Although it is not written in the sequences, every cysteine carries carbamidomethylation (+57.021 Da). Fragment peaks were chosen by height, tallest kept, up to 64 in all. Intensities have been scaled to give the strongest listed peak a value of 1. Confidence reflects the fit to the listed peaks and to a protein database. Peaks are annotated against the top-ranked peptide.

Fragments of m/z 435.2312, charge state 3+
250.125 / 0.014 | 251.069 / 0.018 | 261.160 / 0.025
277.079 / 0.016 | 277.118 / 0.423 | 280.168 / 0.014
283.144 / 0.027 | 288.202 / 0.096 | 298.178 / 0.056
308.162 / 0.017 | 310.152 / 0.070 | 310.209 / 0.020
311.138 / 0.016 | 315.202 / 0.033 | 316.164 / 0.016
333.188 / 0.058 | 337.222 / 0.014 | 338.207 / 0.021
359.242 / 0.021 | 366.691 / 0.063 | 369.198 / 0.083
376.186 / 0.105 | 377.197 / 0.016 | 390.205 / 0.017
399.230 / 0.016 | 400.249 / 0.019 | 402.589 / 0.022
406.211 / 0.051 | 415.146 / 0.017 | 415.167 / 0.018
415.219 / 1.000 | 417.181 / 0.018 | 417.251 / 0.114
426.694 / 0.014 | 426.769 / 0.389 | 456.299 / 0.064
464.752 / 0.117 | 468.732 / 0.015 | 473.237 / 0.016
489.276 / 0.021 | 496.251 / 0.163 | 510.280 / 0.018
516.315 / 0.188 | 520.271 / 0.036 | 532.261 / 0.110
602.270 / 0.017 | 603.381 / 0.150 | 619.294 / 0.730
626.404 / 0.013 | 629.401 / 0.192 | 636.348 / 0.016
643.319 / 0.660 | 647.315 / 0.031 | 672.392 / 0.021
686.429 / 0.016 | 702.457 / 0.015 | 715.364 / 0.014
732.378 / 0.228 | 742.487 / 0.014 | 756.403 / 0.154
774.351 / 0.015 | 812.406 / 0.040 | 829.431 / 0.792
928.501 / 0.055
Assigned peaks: 415.219 [y7²⁺], 829.431 [y7], 619.294 [y5], 277.118 [int FE], 732.378 [y6], 464.752 [y8²⁺], 532.261 [y4], 376.186 [b3], 369.198 [y3], 310.152 [y5²⁺], 366.691 [y6²⁺], 298.178 [int PIS], 928.501 [y8], 406.211 [y7-H2O²⁺], 812.406 [y7-NH3], 520.271 [y9-H2O²⁺], 602.270 [y5-NH3], 473.237 [int FEVP], 280.168 [int PIS-H2O]
Top hit: VFEVPISYHGR
Certainty: very high, 99%
Alternative assignments: nothing close
Molecular formula: C61H90N16O16
Monoisotopic mass: 1302.6721 Da
Error: -0.2 ppm
Cleavages seen: 6 of 10
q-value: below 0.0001
Precursor neutral mass: 1302.672 Da
Likely also present: ILFYTGR (2+), giving 333.188 [y3], 496.251 [y4], 643.319 [y5], 756.403 [y6]

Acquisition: The specimen is from Myxococcus xanthus. Cleaved with trypsin. These are HCD spectra acquired on Orbitrap Exploris 480.